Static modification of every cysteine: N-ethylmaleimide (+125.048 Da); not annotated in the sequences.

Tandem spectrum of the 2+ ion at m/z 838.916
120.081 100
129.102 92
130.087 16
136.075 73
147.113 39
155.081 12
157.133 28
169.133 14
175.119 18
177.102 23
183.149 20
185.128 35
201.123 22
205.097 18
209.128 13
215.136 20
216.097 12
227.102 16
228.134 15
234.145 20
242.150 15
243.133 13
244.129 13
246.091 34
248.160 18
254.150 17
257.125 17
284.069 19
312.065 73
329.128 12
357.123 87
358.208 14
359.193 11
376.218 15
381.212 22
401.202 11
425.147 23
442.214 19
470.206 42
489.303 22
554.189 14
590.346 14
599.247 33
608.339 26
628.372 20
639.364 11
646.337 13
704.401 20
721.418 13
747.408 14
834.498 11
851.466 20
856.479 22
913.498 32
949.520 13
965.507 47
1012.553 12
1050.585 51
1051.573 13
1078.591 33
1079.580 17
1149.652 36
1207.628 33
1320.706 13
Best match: CQLEINFNTLQTK
How sure: 99%
Also possible: none
PTMs: only the fixed ones
Chemical formula: C73H117N19O24S
Monoisotopic mass: 1675.8240 Da
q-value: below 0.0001
Ion assignments:
120.081 100 imm(F)
129.102 92 y1-H2O
130.087 16 y1-NH3
136.075 73 ?
147.113 39 y1
155.081 12 ?
157.133 28 ?
169.133 14 ?
175.119 18 ?
177.102 23 ?
183.149 20 ?
185.128 35 ?
201.123 22 ?
205.097 18 ?
209.128 13 ?
215.136 20 ?
216.097 12 ?
227.102 16 ?
228.134 15 ?
234.145 20 ?
242.150 15 ?
243.133 13 ?
244.129 13 ?
246.091 34 ?
248.160 18 y2
254.150 17 ?
257.125 17 ?
284.069 19 ?
312.065 73 ?
329.128 12 a2
357.123 87 b2
358.208 14 y3-H2O
359.193 11 y3-NH3
376.218 15 y3
381.212 22 ?
401.202 11 ?
425.147 23 ?
442.214 19 a3
470.206 42 b3
489.303 22 y4
554.189 14 ?
590.346 14 y5
599.247 33 b4
608.339 26 ?
628.372 20 ?
639.364 11 ?
646.337 13 ?
704.401 20 y6
721.418 13 ?
747.408 14 ?
834.498 11 ?
851.466 20 y7
856.479 22 ?
913.498 32 ?
949.520 13 ?
965.507 47 y8
1012.553 12 ?
1050.585 51 ?
1051.573 13 ?
1078.591 33 y9
1079.580 17 ?
1149.652 36 ?
1207.628 33 y10
1320.706 13 y11

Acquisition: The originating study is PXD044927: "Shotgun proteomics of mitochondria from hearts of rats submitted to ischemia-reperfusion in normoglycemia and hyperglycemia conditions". Derived from Rattus norvegicus. Sample details: material: cardiac mitochondria; treatment: ex vivo ischemia-reperfusion; medium: hyperglycemic Krebs-Henseleit buffer. The protein sample was treated with trypsin for digestion. MS/MS acquired on Q Exactive HF.